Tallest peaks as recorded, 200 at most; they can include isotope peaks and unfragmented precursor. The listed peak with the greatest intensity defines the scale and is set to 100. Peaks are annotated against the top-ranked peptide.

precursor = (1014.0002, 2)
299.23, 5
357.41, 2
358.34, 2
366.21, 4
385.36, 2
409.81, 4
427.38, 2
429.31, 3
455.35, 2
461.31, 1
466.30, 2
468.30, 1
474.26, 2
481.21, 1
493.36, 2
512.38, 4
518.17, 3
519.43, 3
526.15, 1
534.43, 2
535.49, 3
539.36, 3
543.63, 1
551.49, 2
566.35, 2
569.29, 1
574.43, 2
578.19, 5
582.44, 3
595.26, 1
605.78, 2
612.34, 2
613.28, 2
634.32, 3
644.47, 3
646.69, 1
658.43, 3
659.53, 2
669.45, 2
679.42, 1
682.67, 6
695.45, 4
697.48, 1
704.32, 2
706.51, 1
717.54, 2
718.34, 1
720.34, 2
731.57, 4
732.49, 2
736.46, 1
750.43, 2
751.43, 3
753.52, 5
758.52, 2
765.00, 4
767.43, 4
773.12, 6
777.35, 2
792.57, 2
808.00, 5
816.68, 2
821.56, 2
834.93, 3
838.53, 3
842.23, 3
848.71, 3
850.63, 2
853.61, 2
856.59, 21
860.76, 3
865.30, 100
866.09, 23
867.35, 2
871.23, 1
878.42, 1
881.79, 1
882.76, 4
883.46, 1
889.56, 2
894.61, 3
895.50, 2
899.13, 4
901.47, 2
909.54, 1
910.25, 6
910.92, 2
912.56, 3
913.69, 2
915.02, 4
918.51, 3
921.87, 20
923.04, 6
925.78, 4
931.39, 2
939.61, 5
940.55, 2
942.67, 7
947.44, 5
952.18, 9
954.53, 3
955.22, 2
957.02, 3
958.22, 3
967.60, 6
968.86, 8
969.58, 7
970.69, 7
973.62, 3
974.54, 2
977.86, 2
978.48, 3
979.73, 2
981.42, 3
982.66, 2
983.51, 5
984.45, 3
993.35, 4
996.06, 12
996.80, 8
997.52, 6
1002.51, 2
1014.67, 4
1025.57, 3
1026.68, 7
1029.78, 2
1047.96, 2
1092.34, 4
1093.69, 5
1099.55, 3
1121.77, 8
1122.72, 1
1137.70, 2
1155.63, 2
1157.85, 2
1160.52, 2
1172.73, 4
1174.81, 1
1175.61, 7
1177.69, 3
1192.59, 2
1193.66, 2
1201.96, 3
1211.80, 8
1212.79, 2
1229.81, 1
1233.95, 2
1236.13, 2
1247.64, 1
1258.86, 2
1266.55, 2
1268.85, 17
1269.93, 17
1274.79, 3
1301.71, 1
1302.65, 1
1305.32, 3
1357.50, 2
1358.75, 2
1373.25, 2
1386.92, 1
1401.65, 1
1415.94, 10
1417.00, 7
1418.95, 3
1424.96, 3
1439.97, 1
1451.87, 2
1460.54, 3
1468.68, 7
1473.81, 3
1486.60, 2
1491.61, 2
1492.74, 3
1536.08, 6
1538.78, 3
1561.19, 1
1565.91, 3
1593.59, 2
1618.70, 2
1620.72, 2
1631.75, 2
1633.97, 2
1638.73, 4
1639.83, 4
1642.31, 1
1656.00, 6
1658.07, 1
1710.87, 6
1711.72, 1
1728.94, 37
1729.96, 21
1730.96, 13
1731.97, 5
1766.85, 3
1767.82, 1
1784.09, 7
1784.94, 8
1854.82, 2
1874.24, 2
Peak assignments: 519.43 = y4, 682.67 = y5 +Y, 753.52 = y6 +A, 968.86 = y8 +SQ, 1211.80 = y11 +GEG, 1268.85 = y12 +G, 1415.94 = y13 +F, 1728.94 = y16 +PSE, 865.30 = y16^2+, 921.87 = y17^2+ +L, 299.23 = b3 +NAL, 1002.51 = b10, 1274.79 = b13 +GSQ, 1656.00 = b16 +AYF, 1784.09 = b17 +K, 856.59 = b9-NH3, 731.57 = a7, 1212.79 = y11 13C, 1417.00 = y13 13C, 1729.96 = y16 13C, 1784.94 = b17 13C
Putative IDs:
- NALPSEFGGEGSQAYFKPK (high)
Mods: none
Error: +3.1 ppm
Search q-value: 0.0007
Protein: Protein-export membrane protein SecG (secG, A0A031WJN3)
Position in protein: 27-45

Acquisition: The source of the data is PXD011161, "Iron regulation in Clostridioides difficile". The sample was sourced from Clostridioides difficile 050-P50-2011. Conditions of this sample: material: cells (cytoplasmic proteome); genotype: wild type; treatment: high iron; dose: 15 µM iron; time: exponential growth phase; medium: Clostridium difficile minimal medium (CDMM). The digest was prepared with trypsin. MS2 spectra: CID, acquired on LTQ Orbitrap Elite. Fragment masses are of low resolution, good to about 0.5 m/z.